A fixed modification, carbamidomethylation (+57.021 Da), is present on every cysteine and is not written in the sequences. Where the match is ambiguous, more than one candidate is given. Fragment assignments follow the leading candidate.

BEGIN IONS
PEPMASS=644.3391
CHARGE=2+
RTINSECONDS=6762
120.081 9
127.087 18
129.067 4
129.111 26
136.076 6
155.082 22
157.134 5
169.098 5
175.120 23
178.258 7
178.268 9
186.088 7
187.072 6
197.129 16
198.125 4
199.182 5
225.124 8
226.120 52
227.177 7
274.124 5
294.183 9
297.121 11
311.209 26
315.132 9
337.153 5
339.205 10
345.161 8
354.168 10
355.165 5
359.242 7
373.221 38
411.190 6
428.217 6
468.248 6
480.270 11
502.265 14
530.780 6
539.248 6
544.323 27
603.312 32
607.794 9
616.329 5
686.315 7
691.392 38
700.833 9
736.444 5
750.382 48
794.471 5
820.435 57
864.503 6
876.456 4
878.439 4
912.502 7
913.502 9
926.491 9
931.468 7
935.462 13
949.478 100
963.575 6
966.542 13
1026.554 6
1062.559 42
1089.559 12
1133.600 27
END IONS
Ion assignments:
120.081,F immonium
127.087,a2
155.082,b2
169.098,internal-PA
175.120,y1
186.088,internal-GQ
198.125,a3
226.120,b3
311.209,a4
339.205,b4
359.242,y3
468.248,b5
544.323,y5
691.392,y6
820.435,y7
931.468,y8-H2O
949.478,y8
1062.559,y9
1133.600,y10
Rank 1: GPALEEFGQAIR
Confidence: confident, 99%
Next best: -
PTMs: none
Elemental formula: C57H90N16O18
Theoretical neutral mass: 1286.6619 Da
Share of listed intensity explained: 52%
Cleavages seen: 8 of 11
Protein: Oxidoreductase protein (RHE_CH01480, Q2KA53)
Neutral mass: 1286.664 Da
Stretches of unproven order: G1-P2, G8-Q9, A10-I11

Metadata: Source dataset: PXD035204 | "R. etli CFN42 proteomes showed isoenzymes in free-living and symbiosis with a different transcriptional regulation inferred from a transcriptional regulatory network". Material from Rhizobium etli CFN 42 was analysed. Cells lysed in urea/CHAPS, reduced, alkylated with IAA, ethanol-precipitated, lysines chemically acetylated, trypsin-digested, SDC removed; nano-LC-MS/MS on Orbitrap, MaxQuant label-free identification. Recorded for this sample: strain: CFN42; material: bacteroids from root nodules; setting: symbiosis with Phaseolus vulgaris; time: 18 days post-inoculation. Digestion: trypsin. How were the spectra acquired? On LTQ, using HCD.